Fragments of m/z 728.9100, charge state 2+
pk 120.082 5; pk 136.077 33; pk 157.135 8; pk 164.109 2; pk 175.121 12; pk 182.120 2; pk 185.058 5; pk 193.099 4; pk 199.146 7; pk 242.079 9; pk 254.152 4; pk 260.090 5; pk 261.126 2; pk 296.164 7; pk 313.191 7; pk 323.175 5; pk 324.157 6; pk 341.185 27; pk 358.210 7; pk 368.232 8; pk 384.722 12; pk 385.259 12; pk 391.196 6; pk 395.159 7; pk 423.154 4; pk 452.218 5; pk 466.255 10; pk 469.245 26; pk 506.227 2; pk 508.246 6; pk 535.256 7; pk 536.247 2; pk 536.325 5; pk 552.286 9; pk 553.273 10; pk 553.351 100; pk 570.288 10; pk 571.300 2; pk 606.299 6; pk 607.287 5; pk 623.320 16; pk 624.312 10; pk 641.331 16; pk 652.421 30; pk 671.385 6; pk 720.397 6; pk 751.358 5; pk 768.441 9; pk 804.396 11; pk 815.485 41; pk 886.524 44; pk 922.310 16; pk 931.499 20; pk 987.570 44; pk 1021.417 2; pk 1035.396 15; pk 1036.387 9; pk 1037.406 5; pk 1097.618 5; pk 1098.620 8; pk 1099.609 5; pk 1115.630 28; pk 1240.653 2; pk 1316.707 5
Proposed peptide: (+42.01)-IGEKTAYTKYLK
Match confidence: tentative
Observed mass: 1455.805 Da
Explained peaks: 987.570 [y8], 136.077 [imm Y], 1115.630 [y9], 1098.620 [y9-NH3], 720.397 [precursor-NH3(2+)], 324.157 [b3-H2O], 1097.618 [y9-H2O], 571.300 [b5]

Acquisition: The sample comes from Homo sapiens. The fragmentation method was HCD.